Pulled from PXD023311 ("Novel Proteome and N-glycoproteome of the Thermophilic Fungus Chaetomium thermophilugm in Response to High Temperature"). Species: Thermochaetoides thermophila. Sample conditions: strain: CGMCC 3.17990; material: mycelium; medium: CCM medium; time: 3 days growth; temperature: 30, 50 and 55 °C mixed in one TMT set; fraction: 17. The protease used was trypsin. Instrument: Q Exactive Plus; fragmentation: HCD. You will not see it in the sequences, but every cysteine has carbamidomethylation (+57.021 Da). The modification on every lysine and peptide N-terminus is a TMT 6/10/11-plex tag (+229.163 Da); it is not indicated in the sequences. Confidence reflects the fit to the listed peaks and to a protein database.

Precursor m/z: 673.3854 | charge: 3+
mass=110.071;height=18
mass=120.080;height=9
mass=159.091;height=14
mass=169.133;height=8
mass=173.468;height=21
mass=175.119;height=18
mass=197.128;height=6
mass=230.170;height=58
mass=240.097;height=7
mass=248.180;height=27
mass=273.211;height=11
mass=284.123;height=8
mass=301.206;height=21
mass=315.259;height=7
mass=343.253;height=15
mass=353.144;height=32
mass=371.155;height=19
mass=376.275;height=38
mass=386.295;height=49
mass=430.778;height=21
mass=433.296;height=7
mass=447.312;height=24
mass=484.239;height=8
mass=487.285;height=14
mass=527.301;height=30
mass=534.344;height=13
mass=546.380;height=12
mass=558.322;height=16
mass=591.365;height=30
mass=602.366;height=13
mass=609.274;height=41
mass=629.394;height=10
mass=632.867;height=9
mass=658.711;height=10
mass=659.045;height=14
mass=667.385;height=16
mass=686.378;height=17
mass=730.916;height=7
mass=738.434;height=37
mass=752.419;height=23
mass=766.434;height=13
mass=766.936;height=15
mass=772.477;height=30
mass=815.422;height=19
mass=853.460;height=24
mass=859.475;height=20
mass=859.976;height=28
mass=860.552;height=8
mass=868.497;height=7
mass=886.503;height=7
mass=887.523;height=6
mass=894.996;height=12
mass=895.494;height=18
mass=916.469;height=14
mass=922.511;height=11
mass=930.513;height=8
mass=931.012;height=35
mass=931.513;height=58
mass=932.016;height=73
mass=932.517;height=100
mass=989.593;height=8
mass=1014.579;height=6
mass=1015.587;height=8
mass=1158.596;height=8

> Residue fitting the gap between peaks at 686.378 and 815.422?
Gap of 129.044 observed, consistent with residue mass 129.043 for glutamate (E).

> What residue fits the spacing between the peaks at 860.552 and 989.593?
Observed difference: 129.041. Matching residue: glutamate (E). Residue mass: 129.043.

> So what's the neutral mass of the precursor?
Mass (neutral) 2017.134 Da, computed as (m/z − 1.00728) × 3.

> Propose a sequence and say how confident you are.
1) AWAQETLETLNKR [99%]

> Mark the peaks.
159.091  imm. W
175.119  y1
230.170  intact tag
273.211  a1
301.206  b1
430.778  y5++
487.285  b2
558.322  b3
602.366  y8++
629.394  y3-NH3
667.385  p-H2O+++
686.378  b4
730.916  y10++
766.434  y11++
766.936  y11++ isotope
815.422  b5
859.475  y12++
859.976  y12++ isotope
860.552  y5
916.469  b6
922.511  b12++
989.593  y6
1158.596  b8